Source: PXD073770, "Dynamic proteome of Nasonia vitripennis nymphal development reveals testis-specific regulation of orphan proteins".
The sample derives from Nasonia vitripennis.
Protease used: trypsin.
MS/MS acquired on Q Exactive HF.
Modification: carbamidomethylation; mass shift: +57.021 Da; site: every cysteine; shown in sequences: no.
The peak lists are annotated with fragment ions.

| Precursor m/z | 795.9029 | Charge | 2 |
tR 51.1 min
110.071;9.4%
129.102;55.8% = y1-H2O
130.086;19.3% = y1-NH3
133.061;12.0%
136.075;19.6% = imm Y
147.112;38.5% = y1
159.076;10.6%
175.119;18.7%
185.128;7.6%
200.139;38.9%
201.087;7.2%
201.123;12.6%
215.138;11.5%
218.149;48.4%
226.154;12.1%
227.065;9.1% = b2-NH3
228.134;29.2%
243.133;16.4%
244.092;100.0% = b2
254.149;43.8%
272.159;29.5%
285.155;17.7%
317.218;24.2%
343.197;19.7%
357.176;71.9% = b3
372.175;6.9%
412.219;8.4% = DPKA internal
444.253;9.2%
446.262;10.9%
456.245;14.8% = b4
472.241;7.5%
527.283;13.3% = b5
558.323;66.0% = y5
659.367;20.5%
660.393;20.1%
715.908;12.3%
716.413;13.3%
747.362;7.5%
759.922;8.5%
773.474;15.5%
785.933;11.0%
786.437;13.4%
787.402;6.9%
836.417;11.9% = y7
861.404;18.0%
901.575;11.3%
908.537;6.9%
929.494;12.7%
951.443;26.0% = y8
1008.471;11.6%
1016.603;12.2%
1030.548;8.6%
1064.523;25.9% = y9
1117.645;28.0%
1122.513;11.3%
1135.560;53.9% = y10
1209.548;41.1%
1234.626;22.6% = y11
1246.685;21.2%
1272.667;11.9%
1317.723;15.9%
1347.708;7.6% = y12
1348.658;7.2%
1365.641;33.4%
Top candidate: DQLVAIDYDPKADK
Assignment confidence: very likely
Lower-ranked matches: DQLVAIDYDPKDAK (long shot)
The peaks leave doubt about the order of one residue pair.
Mods: none; Formula: C70H111N17O25; Monoisotopic mass: 1589.7937 Da; Precursor mass error: -1.5 ppm; Backbone bonds with an ion: 8 of 13; From protein: Uncharacterized protein (A0A7M7GLF6); Species: Nasonia vitripennis; Neutral mass: 1589.791 Da
Probable co-eluting peptide: ASLAETDKITLEVAK, 2+, precursor 794.94. Ions: b2 159.076, y2 218.149, b3 272.159, y3 317.218, b4 343.197, y4 446.262, b5 472.241, y6 660.393, y7 773.474, y8 901.575, b9 929.494, y9 1016.603, y10 1117.645, y11 1246.685, b12 1272.667, y12 1317.723